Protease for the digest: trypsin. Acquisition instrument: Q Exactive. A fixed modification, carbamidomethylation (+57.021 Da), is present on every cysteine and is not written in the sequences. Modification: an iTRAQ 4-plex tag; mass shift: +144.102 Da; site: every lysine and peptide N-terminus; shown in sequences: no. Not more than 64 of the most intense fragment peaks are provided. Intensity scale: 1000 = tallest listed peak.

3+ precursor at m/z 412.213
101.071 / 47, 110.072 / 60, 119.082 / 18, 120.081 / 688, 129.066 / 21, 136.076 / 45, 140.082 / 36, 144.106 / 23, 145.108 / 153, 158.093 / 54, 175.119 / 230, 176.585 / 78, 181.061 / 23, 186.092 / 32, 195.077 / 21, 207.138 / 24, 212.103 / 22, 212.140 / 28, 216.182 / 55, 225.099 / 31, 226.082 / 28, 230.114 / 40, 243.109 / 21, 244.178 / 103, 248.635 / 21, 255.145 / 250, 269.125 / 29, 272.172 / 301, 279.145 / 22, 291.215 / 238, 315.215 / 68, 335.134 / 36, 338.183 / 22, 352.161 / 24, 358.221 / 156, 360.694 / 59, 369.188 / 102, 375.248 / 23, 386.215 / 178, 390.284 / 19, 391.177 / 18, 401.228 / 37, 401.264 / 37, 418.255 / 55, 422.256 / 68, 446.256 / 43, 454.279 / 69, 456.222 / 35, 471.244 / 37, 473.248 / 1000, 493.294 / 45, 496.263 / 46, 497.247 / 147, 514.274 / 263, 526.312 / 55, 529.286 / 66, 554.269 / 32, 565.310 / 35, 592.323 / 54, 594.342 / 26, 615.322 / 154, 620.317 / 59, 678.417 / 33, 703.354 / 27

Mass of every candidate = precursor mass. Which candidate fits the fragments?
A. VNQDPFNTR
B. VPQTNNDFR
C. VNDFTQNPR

VNDFTQNPR, labeled C.

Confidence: 99%
Fragment ions:
101.071  imm(Q)
120.081  imm(F)
145.108  intact tag
158.093  y1-17
175.119  y1
212.103  NP internal
216.182  a1
230.114  TQ internal
243.109  QN internal
244.178  b1
255.145  y2-17
272.172  y2
358.221  b2
369.188  y3-17
386.215  y3
456.222  b3-17
473.248  b3
496.263  y4-18
497.247  y4-17
514.274  y4
592.323  a4
615.322  y5
620.317  b4
703.354  b5-18